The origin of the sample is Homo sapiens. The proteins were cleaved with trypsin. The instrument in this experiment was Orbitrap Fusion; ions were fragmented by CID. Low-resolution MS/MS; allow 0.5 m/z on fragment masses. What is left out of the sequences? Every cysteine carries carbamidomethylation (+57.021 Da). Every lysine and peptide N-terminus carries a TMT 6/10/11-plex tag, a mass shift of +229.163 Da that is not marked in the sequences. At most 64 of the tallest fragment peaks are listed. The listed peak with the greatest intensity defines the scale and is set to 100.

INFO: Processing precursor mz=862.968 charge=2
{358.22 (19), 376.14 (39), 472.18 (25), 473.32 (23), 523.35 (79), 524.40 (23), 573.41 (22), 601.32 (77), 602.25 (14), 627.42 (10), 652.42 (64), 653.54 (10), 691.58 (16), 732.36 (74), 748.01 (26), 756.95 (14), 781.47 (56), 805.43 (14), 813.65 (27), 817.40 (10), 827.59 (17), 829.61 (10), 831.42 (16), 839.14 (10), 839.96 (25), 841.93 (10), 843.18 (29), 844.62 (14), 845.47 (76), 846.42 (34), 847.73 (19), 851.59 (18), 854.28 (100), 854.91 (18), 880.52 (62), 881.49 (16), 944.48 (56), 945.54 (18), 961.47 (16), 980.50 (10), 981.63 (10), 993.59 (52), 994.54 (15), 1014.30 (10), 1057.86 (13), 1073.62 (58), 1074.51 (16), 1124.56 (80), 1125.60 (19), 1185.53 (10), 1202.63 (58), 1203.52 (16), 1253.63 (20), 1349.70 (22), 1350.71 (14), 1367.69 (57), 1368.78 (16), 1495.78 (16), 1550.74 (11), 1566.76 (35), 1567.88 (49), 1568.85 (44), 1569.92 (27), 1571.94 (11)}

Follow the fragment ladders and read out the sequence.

From precursor m/z 862.968 and charge 2+, the neutral mass comes to 1723.921 Da.

The y series is read from the C-terminus and starts from water plus a proton (19.018):
y1 376.14: +357.12 = K(+229.16)
y2 523.35: +147.21 = F
y3 652.42: +129.07 = E
y4 781.47: +129.05 = E
y5 880.52: +99.05 = V
y6 993.59: +113.07 = L/I
y7 1124.56: +130.97 = M
y8 1253.63: +129.07 = E
y9 1367.69: +114.06 = N
Interval from the last y ion to the full peptide (MH+): 357.24 = Q with the terminal +229.16

b ions read from the N-terminal end; the starting point is a proton (1.007):
b1 358.22: +357.21 = Q with the terminal +229.16
b2 472.18: +113.96 = N
b3 601.32: +129.14 = E
b4 732.36: +131.04 = M
b5 845.47: +113.11 = L/I
b6 944.48: +99.01 = V
b7 1073.62: +129.14 = E
b8 1202.63: +129.01 = E
b9 1349.70: +147.07 = F
Subtracting water and the last b ion from MH+: 357.22 = K(+229.16)

Matched peptide: QNEMIVEEFK. Calculated mass: 1723.922 Da. The ladders do not distinguish L from I.

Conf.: 0.99
Fragment assignments:
358.22 b1
376.14 y1
472.18 b2
523.35 y2
524.40 y2+i
573.41 a3
601.32 b3
602.25 b3+i
627.42 y8^2
652.42 y3
653.54 y3+i
732.36 b4
781.47 y4
845.47 b5
846.42 b5+i
854.28 precursor-H2O^2
880.52 y5
881.49 y5+i
944.48 b6
945.54 b6+i
993.59 y6
994.54 y6+i
1073.62 b7
1074.51 b7+i
1124.56 y7
1125.60 y7+i
1185.53 b8-NH3
1202.63 b8
1203.52 b8+i
1253.63 y8
1349.70 b9
1367.69 y9
1368.78 y9+i